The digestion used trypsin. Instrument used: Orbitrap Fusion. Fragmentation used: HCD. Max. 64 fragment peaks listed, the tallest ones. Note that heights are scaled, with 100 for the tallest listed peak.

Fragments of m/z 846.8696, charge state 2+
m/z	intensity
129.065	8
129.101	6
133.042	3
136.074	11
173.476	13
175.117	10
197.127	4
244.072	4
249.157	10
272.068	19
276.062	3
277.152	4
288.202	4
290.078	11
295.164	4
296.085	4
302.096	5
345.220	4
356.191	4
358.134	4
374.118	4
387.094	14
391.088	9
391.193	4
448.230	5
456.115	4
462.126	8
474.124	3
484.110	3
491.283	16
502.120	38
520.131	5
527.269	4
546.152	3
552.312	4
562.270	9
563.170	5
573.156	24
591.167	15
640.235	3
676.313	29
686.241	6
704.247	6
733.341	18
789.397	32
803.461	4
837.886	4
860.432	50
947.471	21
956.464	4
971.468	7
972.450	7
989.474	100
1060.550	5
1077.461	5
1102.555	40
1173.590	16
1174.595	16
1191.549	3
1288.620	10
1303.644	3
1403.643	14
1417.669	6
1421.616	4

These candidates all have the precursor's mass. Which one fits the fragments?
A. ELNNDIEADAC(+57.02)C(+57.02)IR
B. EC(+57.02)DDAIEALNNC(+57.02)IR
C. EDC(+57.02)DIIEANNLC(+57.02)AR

B. Series b and y, matched ions: 3 for A, 16 for B and 4 for C.

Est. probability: 99%
Marked peaks: 133.042 (imm(C(cam))), 175.117 (y1), 272.068 (b2-H2O), 276.062 (internal C(+57.02)D), 288.202 (y2), 290.078 (b2), 302.096 (internal DDA), 387.094 (b3-H2O), 391.088 (internal C(+57.02)DD), 448.230 (y3), 462.126 (internal C(+57.02)DDA), 502.120 (b4-H2O), 520.131 (b4), 562.270 (y4), 563.170 (a5), 573.156 (b5-H2O), 591.167 (b5), 676.313 (y5), 686.241 (b6-H2O), 704.247 (b6), 789.397 (y6), 860.432 (y7), 971.468 (y8-H2O), 972.450 (y8-NH3), 989.474 (y8), 1102.555 (y9), 1173.590 (y10), 1174.595 (y10 13C), 1288.620 (y11), 1403.643 (y12)